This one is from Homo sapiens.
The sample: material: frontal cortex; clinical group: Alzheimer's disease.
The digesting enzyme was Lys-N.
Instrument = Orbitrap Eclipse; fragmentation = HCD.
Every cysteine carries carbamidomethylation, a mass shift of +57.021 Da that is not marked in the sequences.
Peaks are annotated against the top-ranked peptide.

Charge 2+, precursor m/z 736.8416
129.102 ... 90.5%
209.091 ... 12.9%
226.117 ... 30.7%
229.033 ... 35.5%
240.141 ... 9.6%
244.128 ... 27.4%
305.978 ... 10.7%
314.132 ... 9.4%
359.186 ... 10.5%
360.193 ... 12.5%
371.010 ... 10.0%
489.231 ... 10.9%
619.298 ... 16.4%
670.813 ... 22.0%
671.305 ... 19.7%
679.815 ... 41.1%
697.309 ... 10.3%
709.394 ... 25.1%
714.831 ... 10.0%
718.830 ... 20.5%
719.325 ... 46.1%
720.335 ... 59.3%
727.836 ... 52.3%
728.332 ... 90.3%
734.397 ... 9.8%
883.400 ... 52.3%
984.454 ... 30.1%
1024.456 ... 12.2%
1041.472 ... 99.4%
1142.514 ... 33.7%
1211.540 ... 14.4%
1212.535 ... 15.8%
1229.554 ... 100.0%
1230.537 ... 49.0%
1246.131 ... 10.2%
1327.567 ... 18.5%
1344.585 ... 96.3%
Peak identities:
1229.554 → y(11)
1041.472 → y(9)
1344.585 → y(12)
728.332 → prec-NH3²⁺
720.335 → y(6)
727.836 → prec-H2O²⁺
883.400 → y(7)
1142.514 → y(10)
226.117 → b(2)-H2O
984.454 → y(8)
244.128 → b(2)
670.813 → b(12)²⁺
1327.567 → y(12)-NH3
619.298 → y(5)
1212.535 → y(11)-NH3
1211.540 → y(11)-H2O
360.193 → y(3)
1024.456 → y(9)-NH3
489.231 → b(5)
314.132 → b(3)-NH3
Rank 1: KDSTGTYTCVARN, 99%
Mass error: -2.6 ppm | Explained intensity: 66% | Bonds covered: 10 of 12 | Organism: Homo sapiens